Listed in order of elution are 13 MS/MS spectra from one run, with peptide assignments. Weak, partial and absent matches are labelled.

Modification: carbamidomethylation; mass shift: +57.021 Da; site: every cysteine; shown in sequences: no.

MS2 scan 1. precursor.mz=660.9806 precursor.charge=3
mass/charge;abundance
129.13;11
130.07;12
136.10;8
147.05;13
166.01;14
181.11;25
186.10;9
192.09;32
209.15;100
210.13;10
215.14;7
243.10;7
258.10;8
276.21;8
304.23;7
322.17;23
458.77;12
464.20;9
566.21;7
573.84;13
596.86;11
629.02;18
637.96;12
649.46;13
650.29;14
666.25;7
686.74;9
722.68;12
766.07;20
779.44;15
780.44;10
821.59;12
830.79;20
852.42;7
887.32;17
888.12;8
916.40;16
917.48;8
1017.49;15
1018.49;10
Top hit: AHLESAGGQLTHEGQ(+0.98)STEK
Estimated confidence: high
Molecular formula: C81H129N25O33
Interpreted peaks: 147.05: y1 | 276.21: y2 | 464.20: y4 | 650.29: y6 | 779.44: y7 | 916.40: y8 | 458.77: y8++ | 1017.49: y9 | 566.21: y10++ | 686.74: y13++ | 722.68: y14++ | 766.07: y15++ | 830.79: y16++ | 887.32: y17++ | 209.15: b2 | 322.17: b3 | 129.13: y1-H2O | 130.07: y1-NH3 | 258.10: y2-H2O | 649.46: y12-H2O++ | 821.59: y16-H2O++ | 192.09: b2-NH3 | 304.23: b3-H2O | 181.11: a2 | 917.48: y8 M+1 | 1018.49: y9 M+1

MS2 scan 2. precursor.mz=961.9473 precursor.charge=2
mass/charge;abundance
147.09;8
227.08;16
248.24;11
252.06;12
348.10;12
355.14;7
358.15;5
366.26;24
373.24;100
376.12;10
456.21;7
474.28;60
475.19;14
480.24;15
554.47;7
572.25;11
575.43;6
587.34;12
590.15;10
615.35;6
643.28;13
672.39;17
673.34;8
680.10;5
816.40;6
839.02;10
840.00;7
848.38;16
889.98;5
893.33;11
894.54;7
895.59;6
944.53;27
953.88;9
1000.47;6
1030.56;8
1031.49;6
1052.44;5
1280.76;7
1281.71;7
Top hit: DIHNYVEQ(+0.98)NHPTPETK
Estimated confidence: moderate
Other contenders: DIHNYVEQN(+0.98)HPTPETK - very low
Same sequence; the site is what is uncertain.
Interpreted peaks (first sequence): 147.09: y1 | 248.24: y2 | 474.28: y4 | 575.43: y5 | 672.39: y6 | 1052.44: y9 | 1280.76: y11 | 848.38: y14++ | 366.26: b3 | 480.24: b4 | 643.28: b5 | 1000.47: b8 | 456.21: y4-H2O | 348.10: b3-H2O | 615.35: a5 | 953.88: precursor-NH3++ | 475.19: y4 M+1 | 673.34: y6 M+1

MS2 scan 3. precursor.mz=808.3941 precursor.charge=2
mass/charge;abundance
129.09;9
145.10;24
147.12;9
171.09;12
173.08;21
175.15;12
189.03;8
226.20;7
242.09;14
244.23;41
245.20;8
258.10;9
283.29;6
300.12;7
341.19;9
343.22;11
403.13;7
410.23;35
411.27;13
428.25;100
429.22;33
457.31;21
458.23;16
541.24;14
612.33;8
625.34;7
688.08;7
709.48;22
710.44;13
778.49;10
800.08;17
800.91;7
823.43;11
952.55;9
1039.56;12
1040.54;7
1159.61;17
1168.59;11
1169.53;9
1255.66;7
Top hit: TASTSESENPAIPSPK
Estimated confidence: very high
Molecular formula: C67H110N18O28
Interpreted peaks: 147.12: y1 | 244.23: y2 | 428.25: y4 | 541.24: y5 | 612.33: y6 | 709.48: y7 | 823.43: y8 | 952.55: y9 | 1039.56: y10 | 1168.59: y11 | 1255.66: y12 | 173.08: b2 | 129.09: y1-H2O | 226.20: y2-H2O | 410.23: y4-H2O | 403.13: y8-H2O++ | 242.09: b3-H2O | 343.22: b4-H2O | 145.10: a2 | 429.22: y4 M+1 | 710.44: y7 M+1 | 1040.54: y10 M+1 | 1169.53: y11 M+1

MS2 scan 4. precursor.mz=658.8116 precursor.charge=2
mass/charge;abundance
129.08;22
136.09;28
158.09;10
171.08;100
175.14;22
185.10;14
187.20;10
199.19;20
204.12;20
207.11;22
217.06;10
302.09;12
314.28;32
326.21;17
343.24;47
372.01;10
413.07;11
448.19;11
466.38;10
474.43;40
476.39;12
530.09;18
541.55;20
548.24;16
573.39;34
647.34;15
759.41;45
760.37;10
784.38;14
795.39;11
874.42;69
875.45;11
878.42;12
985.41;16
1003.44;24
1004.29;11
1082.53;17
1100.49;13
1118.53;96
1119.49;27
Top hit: VVDEN(+0.98)GEVMPAR
Estimated confidence: very high
Molecular formula: C54H89N15O21S
Interpreted peaks: 175.14: y1 | 343.24: y3 | 474.43: y4 | 573.39: y5 | 759.41: y7 | 874.42: y8 | 1003.44: y9 | 1118.53: y10 | 199.19: b2 | 314.28: b3 | 158.09: y1-NH3 | 326.21: y3-NH3 | 985.41: y9-H2O | 1100.49: y10-H2O | 171.08: a2 | 760.37: y7 M+1 | 875.45: y8 M+1 | 1004.29: y9 M+1 | 1119.49: y10 M+1

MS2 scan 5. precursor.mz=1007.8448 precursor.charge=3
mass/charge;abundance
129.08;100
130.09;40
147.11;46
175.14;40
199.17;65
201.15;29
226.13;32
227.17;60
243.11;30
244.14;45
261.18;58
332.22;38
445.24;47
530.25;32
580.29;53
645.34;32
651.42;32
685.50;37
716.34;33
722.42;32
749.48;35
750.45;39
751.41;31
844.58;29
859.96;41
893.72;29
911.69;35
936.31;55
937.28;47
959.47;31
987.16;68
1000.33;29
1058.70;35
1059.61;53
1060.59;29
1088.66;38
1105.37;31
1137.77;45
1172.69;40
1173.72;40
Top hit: ILAEAN(+0.98)HPLVIQAETM(+15.99)DAGADKAAELANK
Estimated confidence: moderate
Interpreted peaks: 147.11: y1 | 261.18: y2 | 332.22: y3 | 445.24: y4 | 645.34: y6 | 716.34: y7 | 844.58: y8 | 959.47: y9 | 227.17: b2 | 750.45: b7 | 1059.61: b10 | 530.25: b10++ | 1172.69: b11 | 129.08: y1-H2O | 243.11: y2-H2O | 199.17: a2 | 1060.59: b10 M+1

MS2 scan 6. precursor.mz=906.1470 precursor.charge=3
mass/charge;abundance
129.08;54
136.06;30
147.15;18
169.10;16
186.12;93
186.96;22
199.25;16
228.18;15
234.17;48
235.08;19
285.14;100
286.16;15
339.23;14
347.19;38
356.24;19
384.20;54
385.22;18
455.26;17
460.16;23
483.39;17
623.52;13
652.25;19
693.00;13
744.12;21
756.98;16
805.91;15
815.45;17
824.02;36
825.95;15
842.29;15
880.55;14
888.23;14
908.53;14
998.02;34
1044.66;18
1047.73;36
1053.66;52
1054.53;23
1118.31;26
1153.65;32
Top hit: GQVVVKPGTTTPHTEFEGQ(+0.98)VYILSK
Estimated confidence: high
Molecular formula: C123H194N30O39
Interpreted peaks: 147.15: y1 | 234.17: y2 | 347.19: y3 | 460.16: y4 | 623.52: y5 | 908.53: y8 | 1053.66: y19++ | 186.12: b2 | 285.14: b3 | 384.20: b4 | 483.39: b5 | 652.25: b13++ | 998.02: b19++ | 1047.73: b20++ | 129.08: y1-H2O | 1044.66: y19-H2O++ | 169.10: b2-NH3 | 356.24: a4 | 136.06: Imm-Y | 385.22: b4 M+1

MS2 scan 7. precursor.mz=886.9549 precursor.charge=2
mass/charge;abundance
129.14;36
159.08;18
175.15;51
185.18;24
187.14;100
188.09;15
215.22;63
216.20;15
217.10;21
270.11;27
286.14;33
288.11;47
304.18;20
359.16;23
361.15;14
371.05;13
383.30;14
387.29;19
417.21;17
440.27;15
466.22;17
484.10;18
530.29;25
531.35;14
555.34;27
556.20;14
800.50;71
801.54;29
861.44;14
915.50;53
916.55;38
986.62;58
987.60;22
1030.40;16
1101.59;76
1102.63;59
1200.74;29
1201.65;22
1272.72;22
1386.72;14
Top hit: TLATDAVDAN(+0.98)GNVIIER
Estimated confidence: high
Molecular formula: C74H125N21O29
Interpreted peaks: 175.15: y1 | 304.18: y2 | 417.21: y3 | 530.29: y4 | 800.50: y7 | 915.50: y8 | 986.62: y9 | 1101.59: y10 | 1200.74: y11 | 1386.72: y13 | 215.22: b2 | 286.14: b3 | 387.29: b4 | 1030.40: b11 | 555.34: b6-H2O | 187.14: a2 | 801.54: y7 M+1 | 916.55: y8 M+1 | 987.60: y9 M+1 | 1102.63: y10 M+1 | 1201.65: y11 M+1

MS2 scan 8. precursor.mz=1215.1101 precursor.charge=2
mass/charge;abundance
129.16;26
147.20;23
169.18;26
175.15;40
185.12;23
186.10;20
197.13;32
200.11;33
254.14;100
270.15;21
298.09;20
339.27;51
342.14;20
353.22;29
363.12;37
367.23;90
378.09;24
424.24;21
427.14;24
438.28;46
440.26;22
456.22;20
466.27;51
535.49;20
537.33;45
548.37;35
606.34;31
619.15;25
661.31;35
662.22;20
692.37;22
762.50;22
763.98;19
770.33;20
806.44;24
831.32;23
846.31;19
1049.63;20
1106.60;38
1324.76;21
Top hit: PVGIVANQPTQFAGCLDINASEK
Estimated confidence: very high
Molecular formula: C105H169N29O35S
Interpreted peaks: 147.20: y1 | 363.12: y3 | 548.37: y5 | 661.31: y6 | 1049.63: y9 | 1106.60: y10 | 1324.76: y12 | 197.13: b2 | 254.14: b3 | 367.23: b4 | 466.27: b5 | 537.33: b6 | 129.16: y1-H2O | 762.50: b8-NH3 | 169.18: a2 | 339.27: a4 | 438.28: a5 | 662.22: y6 M+1

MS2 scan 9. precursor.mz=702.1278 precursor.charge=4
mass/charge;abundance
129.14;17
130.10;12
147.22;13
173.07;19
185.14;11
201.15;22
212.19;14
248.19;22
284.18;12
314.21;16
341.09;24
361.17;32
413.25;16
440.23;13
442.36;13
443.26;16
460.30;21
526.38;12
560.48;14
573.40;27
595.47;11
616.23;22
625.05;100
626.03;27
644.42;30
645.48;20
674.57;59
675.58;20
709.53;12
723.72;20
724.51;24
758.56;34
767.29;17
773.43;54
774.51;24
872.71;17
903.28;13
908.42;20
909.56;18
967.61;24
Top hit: LSIKHDVDPNEVVSVGDEVEALVLTK
Estimated confidence: very high
Molecular formula: C123H205N31O43
Interpreted peaks: 147.22: y1 | 248.19: y2 | 361.17: y3 | 460.30: y4 | 573.40: y5 | 644.42: y6 | 773.43: y7 | 201.15: b2 | 314.21: b3 | 442.36: b4 | 908.42: b8 | 560.48: b10++ | 625.05: b11++ | 674.57: b12++ | 767.29: b14++ | 903.28: b17++ | 967.61: b18++ | 129.14: y1-H2O | 443.26: y4-NH3 | 758.56: b14-H2O++ | 173.07: a2 | 774.51: y7 M+1

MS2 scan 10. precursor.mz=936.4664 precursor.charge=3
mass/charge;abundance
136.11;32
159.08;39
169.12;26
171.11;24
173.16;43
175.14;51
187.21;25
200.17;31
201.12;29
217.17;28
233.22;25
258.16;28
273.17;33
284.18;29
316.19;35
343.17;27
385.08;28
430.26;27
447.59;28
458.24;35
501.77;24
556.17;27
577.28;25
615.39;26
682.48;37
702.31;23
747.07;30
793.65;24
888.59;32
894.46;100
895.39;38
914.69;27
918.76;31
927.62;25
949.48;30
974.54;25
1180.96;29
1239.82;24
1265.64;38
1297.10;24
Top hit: PASGEFLADGIIEEIGSGAVPDHDAALR
Estimated confidence: high
Molecular formula: C122H191N33O43
Interpreted peaks: 175.14: y1 | 430.26: y4 | 273.17: y5++ | 682.48: y6 | 894.46: y8 | 1265.64: y13 | 169.12: b2 | 702.31: b7 | 888.59: b9 | 895.39: y8 M+1

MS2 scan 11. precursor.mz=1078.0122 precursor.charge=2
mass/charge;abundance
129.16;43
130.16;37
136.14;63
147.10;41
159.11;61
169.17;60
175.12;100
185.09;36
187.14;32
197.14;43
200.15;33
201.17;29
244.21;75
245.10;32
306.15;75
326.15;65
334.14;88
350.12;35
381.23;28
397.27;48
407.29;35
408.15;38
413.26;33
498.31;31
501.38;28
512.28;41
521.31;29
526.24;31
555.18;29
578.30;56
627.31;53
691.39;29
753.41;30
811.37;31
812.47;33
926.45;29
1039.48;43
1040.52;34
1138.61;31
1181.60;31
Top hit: EMSPVEATQAALDAIDSYDK at M+1
Estimated confidence: high
Other contenders: FWYDEYLVNAYIGNYPK - very low
Another sequence also explains some of the peaks.
Molecular formula: C91H144N22O36S
Interpreted peaks (first sequence): 147.10: y1 | 512.28: y4 | 627.31: y5 | 811.37: y7 | 926.45: y8 | 1039.48: y9 | 1181.60: y11 | 129.16: y1-H2O | 526.24: b5-H2O | 136.14: Imm-Y | 1040.52: y9 M+1

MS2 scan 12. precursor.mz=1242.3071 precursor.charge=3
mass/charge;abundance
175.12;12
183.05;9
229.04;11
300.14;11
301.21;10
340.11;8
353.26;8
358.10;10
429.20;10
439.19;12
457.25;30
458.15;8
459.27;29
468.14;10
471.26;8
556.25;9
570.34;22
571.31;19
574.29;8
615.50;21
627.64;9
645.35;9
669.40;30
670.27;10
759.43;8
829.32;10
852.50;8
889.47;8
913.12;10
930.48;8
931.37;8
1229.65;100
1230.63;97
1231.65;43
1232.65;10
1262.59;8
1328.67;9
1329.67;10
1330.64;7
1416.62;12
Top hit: TGAAGVIVGYGSTSGVTTSDEVLGISVPM(+15.99)ATAIADAAAAR at M+1
Estimated confidence: high
Molecular formula: C158H263N43O58S
Interpreted peaks: 175.12: y1 | 459.27: y5 | 574.29: y6 | 645.35: y7 | 829.32: y9 | 930.48: y10 | 358.10: b5 | 457.25: b6 | 570.34: b7 | 669.40: b8 | 889.47: b10 | 300.14: y3-NH3 | 556.25: y6-H2O | 340.11: b5-H2O | 439.19: b6-H2O | 429.20: a6 | 229.04: y2-NH3 or b6++ | 458.15: b6 M+1 | 670.27: b8 M+1

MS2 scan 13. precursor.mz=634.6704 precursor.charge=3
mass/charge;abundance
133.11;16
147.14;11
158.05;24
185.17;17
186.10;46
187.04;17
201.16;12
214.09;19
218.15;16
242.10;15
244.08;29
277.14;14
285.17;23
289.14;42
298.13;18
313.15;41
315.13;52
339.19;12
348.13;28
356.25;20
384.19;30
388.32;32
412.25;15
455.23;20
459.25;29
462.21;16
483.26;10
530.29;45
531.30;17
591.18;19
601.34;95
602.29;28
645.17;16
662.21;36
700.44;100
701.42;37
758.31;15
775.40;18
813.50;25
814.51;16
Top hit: NAEFQ(+0.98)ALADQIVAAAVAAK
Estimated confidence: very high
Molecular formula: C84H136N22O28
Interpreted peaks: 147.14: y1 | 218.15: y2 | 289.14: y3 | 388.32: y4 | 459.25: y5 | 530.29: y6 | 601.34: y7 | 700.44: y8 | 813.50: y9 | 186.10: b2 | 315.13: b3 | 462.21: b4 | 591.18: b5 | 662.21: b6 | 775.40: b7 | 298.13: b3-NH3 | 158.05: a2 | 758.31: b7-NH3 or b15++ | 531.30: y6 M+1 | 602.29: y7 M+1 | 701.42: y8 M+1 | 814.51: y9 M+1

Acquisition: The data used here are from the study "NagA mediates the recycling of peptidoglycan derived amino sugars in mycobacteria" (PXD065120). The analysed material came from Mycolicibacterium smegmatis. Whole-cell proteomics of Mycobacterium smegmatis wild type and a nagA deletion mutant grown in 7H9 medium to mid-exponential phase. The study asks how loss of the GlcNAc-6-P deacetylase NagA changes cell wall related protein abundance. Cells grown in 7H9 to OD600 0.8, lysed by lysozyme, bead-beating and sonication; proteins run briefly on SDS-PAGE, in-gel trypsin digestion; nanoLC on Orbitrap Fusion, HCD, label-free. Sample conditions: material: whole cells; medium: Middlebrook 7H9; time: mid-exponential phase (OD600 0.8); genotype: nagA deletion mutant. Protein cleavage by trypsin. Tandem mass spectra were obtained on Orbitrap Fusion. The fragment scans are low resolution (about ±0.5 m/z).